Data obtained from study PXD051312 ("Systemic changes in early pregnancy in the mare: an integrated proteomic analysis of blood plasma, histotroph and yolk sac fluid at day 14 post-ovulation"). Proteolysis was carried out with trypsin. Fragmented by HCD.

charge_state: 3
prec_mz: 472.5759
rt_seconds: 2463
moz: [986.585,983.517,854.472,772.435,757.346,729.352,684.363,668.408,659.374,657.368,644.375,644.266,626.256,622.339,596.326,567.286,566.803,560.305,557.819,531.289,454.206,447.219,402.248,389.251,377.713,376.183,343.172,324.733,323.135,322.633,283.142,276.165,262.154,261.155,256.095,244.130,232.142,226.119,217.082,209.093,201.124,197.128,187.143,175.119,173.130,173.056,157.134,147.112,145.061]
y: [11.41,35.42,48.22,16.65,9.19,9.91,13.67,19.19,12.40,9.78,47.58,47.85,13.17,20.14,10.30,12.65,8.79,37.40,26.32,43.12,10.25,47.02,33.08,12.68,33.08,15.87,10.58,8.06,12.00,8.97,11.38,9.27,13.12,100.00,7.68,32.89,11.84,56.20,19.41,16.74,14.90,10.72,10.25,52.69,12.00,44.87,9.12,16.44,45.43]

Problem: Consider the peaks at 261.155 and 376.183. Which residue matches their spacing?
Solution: The gap comes to 115.028. The residue that fits is aspartate (D), residue mass 115.027.

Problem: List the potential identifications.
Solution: {"GDEGERIVLADNK": "very strong"}

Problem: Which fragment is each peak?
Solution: 145.061 [a_2]; 147.112 [y_1]; 173.056 [b_2]; 244.130 [y_2-NH3]; 261.155 [y_2]; 322.633 [b_6++]; 343.172 [int(GER)]; 376.183 [y_3]; 447.219 [y_4]; 557.819 [y_10++]; 560.305 [y_5]; 622.339 [y_11++]; 626.256 [b_6-H2O]; 644.266 [b_6]; 659.374 [y_6]; 729.352 [a_7]; 757.346 [b_7]

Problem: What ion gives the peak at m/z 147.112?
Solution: m/z 147.112 represents y_1, namely the last residue (K), charge 1+.

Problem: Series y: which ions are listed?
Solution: y1, y2, y3, y4, y5, y6, y10 and y11.

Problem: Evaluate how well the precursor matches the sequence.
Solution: Expected m/z 472.5757; deviation +0.5 ppm.